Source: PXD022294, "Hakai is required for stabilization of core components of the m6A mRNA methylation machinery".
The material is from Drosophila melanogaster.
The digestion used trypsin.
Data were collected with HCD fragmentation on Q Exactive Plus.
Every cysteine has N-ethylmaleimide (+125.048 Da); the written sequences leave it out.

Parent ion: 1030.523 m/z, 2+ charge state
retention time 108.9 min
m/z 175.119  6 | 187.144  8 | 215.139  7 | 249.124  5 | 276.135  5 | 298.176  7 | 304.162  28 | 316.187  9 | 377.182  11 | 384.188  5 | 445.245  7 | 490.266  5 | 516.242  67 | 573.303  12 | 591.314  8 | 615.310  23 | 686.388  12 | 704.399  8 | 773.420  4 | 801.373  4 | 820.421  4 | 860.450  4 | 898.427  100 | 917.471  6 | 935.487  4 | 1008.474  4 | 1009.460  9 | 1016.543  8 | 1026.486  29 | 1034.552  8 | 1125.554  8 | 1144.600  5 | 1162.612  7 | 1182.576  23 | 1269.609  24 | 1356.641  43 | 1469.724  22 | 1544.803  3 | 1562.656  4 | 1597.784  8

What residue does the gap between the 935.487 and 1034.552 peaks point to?
The gap equals 99.065 and corresponds to valine (V), which has a residue mass of 99.068.

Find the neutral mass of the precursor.
That works out to 2059.031 Da: (m/z − 1.00728) × 2.

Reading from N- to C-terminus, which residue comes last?
Residue: arginine (R).

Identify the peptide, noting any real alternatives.
TITFQLSSGVQPGEVPDER
Match confidence: 99%
Competing matches: nothing close

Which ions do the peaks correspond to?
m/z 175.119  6 y1 | 187.144  8 a2 | 215.139  7 b2 | 249.124  5 int(TF) | 276.135  5 int(FQ) | 298.176  7 b3-H2O | 304.162  28 y2 | 316.187  9 b3 | 377.182  11 int(TFQ) | 384.188  5 ? | 445.245  7 b4-H2O | 490.266  5 int(ITFQ) | 516.242  67 y4 | 573.303  12 b5-H2O | 591.314  8 b5 | 615.310  23 y5 | 686.388  12 b6-H2O | 704.399  8 b6 | 773.420  4 b7-H2O | 801.373  4 y7 | 820.421  4 ? | 860.450  4 b8-H2O | 898.427  100 y8 | 917.471  6 b9-H2O | 935.487  4 b9 | 1008.474  4 y9-H2O | 1009.460  9 y9-NH3 | 1016.543  8 b10-H2O | 1026.486  29 y9 | 1034.552  8 b10 | 1125.554  8 y10 | 1144.600  5 b11-H2O | 1162.612  7 b11 | 1182.576  23 y11 | 1269.609  24 y12 | 1356.641  43 y13 | 1469.724  22 y14 | 1544.803  3 b15 | 1562.656  4 ? | 1597.784  8 y15

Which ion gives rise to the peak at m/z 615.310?
What appears at m/z 615.310 is y5, namely the last 5 residues (VPDER), charge 1+.